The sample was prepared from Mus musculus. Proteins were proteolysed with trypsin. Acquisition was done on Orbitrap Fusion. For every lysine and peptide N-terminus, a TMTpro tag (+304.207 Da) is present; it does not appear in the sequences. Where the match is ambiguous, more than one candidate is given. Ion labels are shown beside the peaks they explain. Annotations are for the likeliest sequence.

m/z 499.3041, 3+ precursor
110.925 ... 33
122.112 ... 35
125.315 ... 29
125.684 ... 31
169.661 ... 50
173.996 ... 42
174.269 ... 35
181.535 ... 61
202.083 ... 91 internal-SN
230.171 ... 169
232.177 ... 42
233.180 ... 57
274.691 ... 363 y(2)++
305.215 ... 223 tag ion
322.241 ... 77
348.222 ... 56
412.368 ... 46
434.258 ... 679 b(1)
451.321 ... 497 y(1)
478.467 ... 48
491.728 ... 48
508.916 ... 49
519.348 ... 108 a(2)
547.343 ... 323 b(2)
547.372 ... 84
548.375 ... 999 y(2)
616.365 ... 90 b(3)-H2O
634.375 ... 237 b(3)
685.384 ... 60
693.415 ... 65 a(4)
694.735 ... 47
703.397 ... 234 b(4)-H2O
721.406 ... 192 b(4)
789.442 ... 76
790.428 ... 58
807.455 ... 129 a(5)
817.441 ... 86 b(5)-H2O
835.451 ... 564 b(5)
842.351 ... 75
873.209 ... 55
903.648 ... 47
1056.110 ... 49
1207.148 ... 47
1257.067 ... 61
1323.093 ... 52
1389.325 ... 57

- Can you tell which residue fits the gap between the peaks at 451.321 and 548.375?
  Between the peaks lies a gap of 97.054, matching proline (P), for which the residue mass is 97.053.

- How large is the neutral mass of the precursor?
  Applying (m/z − 1.00728) × 3 yields 1494.890 Da.

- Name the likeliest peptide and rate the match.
  ELSSNIPK (highly likely, 95%); or EISSNLPK (less likely, 5%)
The sequence fits with Ile and with Leu.

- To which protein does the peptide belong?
  BTB/POZ domain-containing protein 8 (Btbd8, D3YUB6), residues 1550 to 1557 (other genes whose proteins hold it: 3).

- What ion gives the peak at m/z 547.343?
  Peak at m/z 547.343, assigned b(2): the first 2 residues (EL), charge 1+.

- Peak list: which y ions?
  y1 and y2.

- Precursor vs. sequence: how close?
  +0.1 ppm, based on a calculated m/z of 499.3040.